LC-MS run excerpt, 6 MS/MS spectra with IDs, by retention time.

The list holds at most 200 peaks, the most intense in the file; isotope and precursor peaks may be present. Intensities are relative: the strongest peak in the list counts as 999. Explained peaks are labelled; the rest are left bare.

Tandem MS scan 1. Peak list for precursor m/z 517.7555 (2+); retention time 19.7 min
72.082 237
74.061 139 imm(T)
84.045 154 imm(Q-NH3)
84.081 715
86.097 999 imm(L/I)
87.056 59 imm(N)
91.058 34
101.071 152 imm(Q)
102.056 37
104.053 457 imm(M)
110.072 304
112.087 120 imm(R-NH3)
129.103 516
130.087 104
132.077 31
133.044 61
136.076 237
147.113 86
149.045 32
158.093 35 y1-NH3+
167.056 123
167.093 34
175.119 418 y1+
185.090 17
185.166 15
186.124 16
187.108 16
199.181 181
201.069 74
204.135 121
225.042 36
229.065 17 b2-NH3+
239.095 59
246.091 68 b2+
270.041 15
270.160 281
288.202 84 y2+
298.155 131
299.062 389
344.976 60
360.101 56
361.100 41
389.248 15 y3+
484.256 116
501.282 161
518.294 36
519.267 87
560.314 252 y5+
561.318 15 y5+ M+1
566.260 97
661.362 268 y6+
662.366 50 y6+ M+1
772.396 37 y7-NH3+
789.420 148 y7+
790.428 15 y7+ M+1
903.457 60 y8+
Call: MNQTGNTIR
How sure: near certain, 99%
Alternative assignments: n/a

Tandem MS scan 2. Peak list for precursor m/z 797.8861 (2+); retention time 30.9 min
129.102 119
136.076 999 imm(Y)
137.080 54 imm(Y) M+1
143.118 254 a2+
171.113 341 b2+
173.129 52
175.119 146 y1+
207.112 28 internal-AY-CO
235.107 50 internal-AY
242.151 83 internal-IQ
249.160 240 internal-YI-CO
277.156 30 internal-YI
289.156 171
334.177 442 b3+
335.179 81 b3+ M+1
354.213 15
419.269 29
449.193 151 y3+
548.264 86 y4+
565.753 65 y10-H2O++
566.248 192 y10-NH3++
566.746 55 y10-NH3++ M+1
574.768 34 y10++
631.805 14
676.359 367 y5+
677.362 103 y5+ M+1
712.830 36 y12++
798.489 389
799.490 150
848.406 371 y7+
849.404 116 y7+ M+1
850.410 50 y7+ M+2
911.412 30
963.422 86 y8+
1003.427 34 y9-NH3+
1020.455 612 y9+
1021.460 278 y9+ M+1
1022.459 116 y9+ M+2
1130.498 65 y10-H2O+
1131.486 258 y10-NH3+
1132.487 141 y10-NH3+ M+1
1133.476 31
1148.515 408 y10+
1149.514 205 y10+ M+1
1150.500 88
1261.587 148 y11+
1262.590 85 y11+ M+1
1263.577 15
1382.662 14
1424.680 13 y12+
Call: VAYIQGDGDKVC(+57.02)NR
How sure: near certain, 99%
Alternative assignments: n/a

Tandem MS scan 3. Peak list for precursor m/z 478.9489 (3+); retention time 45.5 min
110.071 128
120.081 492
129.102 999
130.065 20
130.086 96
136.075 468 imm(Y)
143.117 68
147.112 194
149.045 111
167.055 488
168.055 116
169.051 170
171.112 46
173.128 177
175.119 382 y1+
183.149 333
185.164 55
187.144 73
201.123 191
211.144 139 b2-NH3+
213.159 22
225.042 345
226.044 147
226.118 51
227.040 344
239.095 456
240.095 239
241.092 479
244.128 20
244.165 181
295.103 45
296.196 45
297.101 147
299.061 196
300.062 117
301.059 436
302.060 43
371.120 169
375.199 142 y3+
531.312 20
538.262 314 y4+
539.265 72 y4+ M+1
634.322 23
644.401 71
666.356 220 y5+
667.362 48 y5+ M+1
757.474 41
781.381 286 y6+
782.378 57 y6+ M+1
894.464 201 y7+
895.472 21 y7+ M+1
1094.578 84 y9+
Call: KVLSIIDKYAER
How sure: near certain, 99%
Alternative assignments: n/a

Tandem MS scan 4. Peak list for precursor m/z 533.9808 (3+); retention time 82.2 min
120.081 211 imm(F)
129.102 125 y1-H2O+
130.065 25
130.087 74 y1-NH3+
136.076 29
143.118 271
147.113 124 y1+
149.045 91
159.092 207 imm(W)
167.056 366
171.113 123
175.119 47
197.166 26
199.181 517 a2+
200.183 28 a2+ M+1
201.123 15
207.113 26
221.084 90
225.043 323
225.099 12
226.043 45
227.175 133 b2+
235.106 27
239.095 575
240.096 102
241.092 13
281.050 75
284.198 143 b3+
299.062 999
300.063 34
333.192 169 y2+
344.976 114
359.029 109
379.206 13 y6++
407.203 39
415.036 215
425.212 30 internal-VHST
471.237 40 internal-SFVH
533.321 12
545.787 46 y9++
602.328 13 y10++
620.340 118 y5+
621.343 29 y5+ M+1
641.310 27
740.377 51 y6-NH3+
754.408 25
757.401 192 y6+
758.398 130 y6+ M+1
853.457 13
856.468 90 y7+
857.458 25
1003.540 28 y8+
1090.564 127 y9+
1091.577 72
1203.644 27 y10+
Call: LLGILSFVHSTVWK
How sure: near certain, 99%
Alternative assignments: n/a

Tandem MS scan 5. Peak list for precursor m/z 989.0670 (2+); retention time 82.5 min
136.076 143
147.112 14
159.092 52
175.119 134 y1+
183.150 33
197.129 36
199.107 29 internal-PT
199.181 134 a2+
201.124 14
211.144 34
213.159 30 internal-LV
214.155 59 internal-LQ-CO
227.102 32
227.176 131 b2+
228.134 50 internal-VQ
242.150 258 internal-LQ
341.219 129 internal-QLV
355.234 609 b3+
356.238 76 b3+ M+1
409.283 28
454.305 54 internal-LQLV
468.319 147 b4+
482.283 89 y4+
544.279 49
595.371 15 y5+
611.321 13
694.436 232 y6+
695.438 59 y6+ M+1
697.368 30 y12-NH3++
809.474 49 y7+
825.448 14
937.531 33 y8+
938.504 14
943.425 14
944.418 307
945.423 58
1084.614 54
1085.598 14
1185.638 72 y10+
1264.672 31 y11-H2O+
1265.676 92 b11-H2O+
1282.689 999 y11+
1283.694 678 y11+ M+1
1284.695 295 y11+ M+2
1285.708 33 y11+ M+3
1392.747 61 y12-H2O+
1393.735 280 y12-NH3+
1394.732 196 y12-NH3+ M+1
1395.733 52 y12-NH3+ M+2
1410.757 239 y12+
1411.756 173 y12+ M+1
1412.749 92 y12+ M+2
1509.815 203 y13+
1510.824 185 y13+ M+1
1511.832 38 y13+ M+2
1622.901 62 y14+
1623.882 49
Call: LLQLVQPTFQDVLGHLR
How sure: near certain, 99%
Alternative assignments: n/a

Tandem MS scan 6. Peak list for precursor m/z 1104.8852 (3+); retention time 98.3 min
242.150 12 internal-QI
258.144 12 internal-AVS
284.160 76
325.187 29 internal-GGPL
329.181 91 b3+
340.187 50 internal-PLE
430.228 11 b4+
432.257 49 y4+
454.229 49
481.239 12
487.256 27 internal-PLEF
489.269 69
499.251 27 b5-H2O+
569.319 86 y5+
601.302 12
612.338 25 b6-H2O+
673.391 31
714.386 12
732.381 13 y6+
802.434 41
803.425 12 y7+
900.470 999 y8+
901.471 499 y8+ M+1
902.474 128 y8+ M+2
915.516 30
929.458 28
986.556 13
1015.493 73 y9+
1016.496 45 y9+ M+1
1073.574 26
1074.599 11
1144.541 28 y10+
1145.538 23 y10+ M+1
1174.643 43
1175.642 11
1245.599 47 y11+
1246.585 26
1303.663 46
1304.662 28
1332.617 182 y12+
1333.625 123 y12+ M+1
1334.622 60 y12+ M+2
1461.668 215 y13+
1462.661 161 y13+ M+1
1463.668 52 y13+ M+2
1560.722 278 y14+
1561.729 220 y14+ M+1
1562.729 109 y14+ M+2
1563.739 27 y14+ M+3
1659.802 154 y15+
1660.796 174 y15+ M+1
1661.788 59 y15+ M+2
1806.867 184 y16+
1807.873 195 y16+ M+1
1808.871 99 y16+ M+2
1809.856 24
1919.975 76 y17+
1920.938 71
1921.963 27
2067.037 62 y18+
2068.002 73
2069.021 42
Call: SQITSLYGGPLEFLFVVESTEDPAYHAVSR
How sure: near certain, 99%
Alternative assignments: n/a

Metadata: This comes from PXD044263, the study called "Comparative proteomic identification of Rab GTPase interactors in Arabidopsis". The material is from Arabidopsis thaliana. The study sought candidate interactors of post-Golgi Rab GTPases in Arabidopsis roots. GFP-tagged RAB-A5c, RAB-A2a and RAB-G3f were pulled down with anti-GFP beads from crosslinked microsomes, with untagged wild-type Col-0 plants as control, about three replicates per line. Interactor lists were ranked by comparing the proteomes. Liquid-grown seedling roots treated with NAA; DTSSP crosslinking, microsome solubilisation in CHAPS, anti-GFP magnetic bead co-IP; short SDS-PAGE, in-gel trypsin digestion; C18 nanoLC 60 min gradient, Q Exactive HF, top-12 HCD. Conditions of this sample: strain: Col-0; material: roots; treatment: naphthyl acetic acid; dose: 5 µM; time: 3 days after treatment (17 days growth); medium: 0.3x Murashige and Skoog, 1% sucrose, liquid; extract: anti-GFP co-immunoprecipitation of crosslinked microsomes. Proteolytic enzyme: trypsin.